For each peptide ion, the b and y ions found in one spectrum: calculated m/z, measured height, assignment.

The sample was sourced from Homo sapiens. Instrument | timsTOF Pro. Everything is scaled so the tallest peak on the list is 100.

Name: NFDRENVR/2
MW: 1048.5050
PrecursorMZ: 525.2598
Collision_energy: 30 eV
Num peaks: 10
262.119 47 b2
274.187 44 y2
377.146 7 b3
388.230 6 y3
517.273 49 y4
533.247 44 b4
662.289 100 b5
776.332 28 b6
788.401 21 y6
875.401 22 b7

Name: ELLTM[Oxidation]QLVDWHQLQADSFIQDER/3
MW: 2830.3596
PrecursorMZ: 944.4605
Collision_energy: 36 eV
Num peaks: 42
243.134 81 b2
304.162 52 y2
356.218 48 b3
419.188 29 y3
457.266 37 b4
547.247 42 y4
604.301 20 b5
604.781 40 y10++
660.331 53 y5
661.323 63 y11++
691.842 33 b11++
725.352 27 y12++
732.360 15 b6
755.872 20 b12++
793.882 62 y13++
807.400 63 y6
812.414 15 b13++
845.444 30 b7
876.443 37 b14++
886.921 22 y14++
894.432 37 y7
911.961 33 b15++
944.435 100 y15++
944.512 22 b8
969.475 37 b16++
993.969 71 y16++
1009.458 24 y8
1012.991 22 b17++
1050.511 66 y17++
1059.539 17 b9
1080.496 48 y9
1114.540 58 y18++
1143.067 44 b19++
1188.058 39 y19++
1207.096 16 b20++
1208.554 6 y10
1238.582 31 y20++
1245.618 16 b10
1264.610 33 b21++
1295.124 55 y21++
1329.131 25 b22++
1449.697 22 y12

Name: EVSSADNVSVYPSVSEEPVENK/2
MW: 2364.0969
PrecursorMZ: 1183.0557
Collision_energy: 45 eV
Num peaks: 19
261.156 51 y2
390.198 68 y3
474.219 31 b5
586.320 100 y5
589.246 47 b6
703.289 10 b7
715.362 50 y6
802.358 45 b8
844.405 25 y7
889.390 31 b9
931.437 58 y8
988.458 21 b10
1030.505 67 y9
1117.537 10 y10
1151.521 39 b11
1214.590 77 y11
1377.653 23 y12
1476.722 45 y13
1563.754 10 y14

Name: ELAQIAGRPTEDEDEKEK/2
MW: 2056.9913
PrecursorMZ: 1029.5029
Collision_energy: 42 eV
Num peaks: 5
442.230 30 b4
533.293 100 y4
648.320 42 y5
777.362 48 y6
839.473 59 b8

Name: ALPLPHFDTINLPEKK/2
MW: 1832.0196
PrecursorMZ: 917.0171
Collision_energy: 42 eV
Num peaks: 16
275.208 36 y2
282.181 72 b3
395.265 61 b4
492.318 38 b5
501.303 67 y4
614.387 21 y5
629.377 39 b6
728.430 31 y6
776.445 100 b7
942.562 13 y8
1057.589 26 y9
1105.604 60 b10
1204.657 59 y10
1332.731 23 b12
1341.716 27 y11
1438.769 33 y12

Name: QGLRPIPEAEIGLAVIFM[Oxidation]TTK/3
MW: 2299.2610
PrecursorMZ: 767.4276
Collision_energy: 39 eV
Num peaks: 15
481.775 100 b9++
496.244 66 y4
546.296 60 b10++
631.349 65 b12++
643.312 28 y5
665.409 74 b6
723.409 75 b14++
756.396 61 y6
855.464 75 y7
891.505 64 b8
926.502 49 y8
1091.584 40 b10
1204.668 27 b11
1261.690 70 b12
1338.734 13 y12

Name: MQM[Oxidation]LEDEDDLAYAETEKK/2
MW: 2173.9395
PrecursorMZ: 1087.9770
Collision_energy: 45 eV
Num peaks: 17
260.106 88 b2
404.250 15 y3
407.142 44 b3
505.298 100 y4
520.226 47 b4
634.341 39 y5
649.268 31 b5
705.378 43 y6
764.295 25 b6
868.441 34 y7
893.338 39 b7
939.478 16 y8
1008.365 16 b8
1052.562 27 y9
1123.392 27 b9
1307.513 10 b11
1411.659 23 y12

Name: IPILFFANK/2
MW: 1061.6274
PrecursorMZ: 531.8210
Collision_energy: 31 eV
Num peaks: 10
211.144 60 b2
261.156 44 y2
324.228 50 b3
332.193 58 y3
437.312 36 b4
479.261 100 y4
626.330 77 y5
739.414 51 y6
852.498 25 y7
949.551 17 y8

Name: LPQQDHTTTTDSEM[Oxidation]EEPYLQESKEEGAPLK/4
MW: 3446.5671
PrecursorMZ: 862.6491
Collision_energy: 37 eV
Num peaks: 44
260.197 24 y2
339.203 42 b3
357.250 85 y3
428.287 53 y4
436.248 46 y8++
461.225 47 b8++
467.261 39 b4
479.764 51 y9++
485.308 22 y5
511.749 82 b9++
562.273 38 b10++
582.288 23 b5
614.351 45 y6
619.786 100 b11++
663.302 47 b12++
664.856 15 y12++
719.347 7 b6
727.823 25 b13++
743.393 16 y7
746.388 25 y13++
794.914 47 y14++
801.341 54 b14++
820.395 53 b7
859.436 23 y15++
865.862 11 b15++
871.488 39 y8
921.442 44 b8
923.957 36 y16++
930.384 7 b16++
958.520 36 y9
997.475 26 y17++
1022.490 20 b9
1061.996 31 y18++
1087.563 29 y10
1105.512 46 y19++
1123.538 41 b10
1163.026 18 y20++
1213.549 45 y21++
1215.622 21 y11
1238.565 7 b11
1264.073 42 y22++
1289.050 39 b22++
1314.597 21 y23++
1328.706 15 y12